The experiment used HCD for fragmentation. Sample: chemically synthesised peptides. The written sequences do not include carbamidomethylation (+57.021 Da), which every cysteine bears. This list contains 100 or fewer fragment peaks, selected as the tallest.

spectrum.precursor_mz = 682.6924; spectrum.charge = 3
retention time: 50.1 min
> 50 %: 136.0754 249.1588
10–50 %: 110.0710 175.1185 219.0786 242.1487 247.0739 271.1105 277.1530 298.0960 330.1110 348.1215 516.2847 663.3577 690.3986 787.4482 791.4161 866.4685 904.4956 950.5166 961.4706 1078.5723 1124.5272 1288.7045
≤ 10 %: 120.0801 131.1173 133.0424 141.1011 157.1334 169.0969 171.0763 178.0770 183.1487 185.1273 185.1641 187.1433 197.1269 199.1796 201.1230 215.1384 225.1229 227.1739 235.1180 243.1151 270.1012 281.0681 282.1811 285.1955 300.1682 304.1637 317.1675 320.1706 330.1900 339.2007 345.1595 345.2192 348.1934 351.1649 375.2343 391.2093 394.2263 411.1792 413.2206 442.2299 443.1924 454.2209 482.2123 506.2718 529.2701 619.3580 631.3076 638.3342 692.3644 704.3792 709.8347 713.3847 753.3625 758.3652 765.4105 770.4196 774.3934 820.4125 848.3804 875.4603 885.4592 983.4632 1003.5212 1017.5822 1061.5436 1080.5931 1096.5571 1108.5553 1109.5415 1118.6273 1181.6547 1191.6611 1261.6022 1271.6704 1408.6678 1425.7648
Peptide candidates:
  YLAICHPLQYPAIMTVR (0.99)
Calculated monoisotopic mass: 2045.0591 Da
Bonds covered: 13 of 16
Order taken from the database: Y1-L2, I4-C5, T15-V16
Ions assigned: 136.0754 [imm(Y)] | 249.1588 [a2] | 1288.7045 [y11] | 787.4482 [y7] | 110.0710 [imm(H)] | 175.1185 [y1] | 277.1530 [b2] | 298.0960 [int CH] | 242.1487 [int LQ] | 690.3986 [y6] | 950.5166 [y8] | 1078.5723 [y9] | 619.3580 [y5] | 506.2718 [y4] | 270.1012 [int CH-CO] | 339.2007 [int PLQ] | 1191.6611 [y10] | 345.1595 [int AIC] | 133.0424 [imm(C(cam))] | 394.2263 [y7++] | 348.1934 [b3] | 169.0969 [int PA] | 235.1180 [int HP] | 885.4592 [y15++] | 704.3792 [y12-H2O++] | 375.2343 [y3] | 1096.5571 [b9] | 201.1230 [int TV] | 282.1811 [int PAI] | 157.1334 [int LA-CO] | 185.1273 [int LA] | 141.1011 [int PA-CO] | 713.3847 [y12++] | 413.2206 [int PAIM] | 1061.5436 [y9-NH3] | 758.3652 [b6] | 1425.7648 [y12] | 411.1792 [int ICH] | 770.4196 [y7-NH3] | 1271.6704 [y11-NH3]